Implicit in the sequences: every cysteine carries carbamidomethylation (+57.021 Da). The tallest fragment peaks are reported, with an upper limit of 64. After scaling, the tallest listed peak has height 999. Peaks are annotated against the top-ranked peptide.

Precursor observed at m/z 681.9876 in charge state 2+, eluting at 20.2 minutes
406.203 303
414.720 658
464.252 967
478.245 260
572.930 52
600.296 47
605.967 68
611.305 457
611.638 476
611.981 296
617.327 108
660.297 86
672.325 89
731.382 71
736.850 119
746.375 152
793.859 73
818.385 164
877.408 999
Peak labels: none made
ID: no confident match
Neutral mass: 1361.961 Da

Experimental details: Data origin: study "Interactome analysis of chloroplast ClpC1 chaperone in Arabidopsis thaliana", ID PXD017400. The sample is from Arabidopsis thaliana. Sample conditions: material: rosette leaf, StrepTactin affinity eluate. Digestion: trypsin. MS/MS acquired on Q Exactive.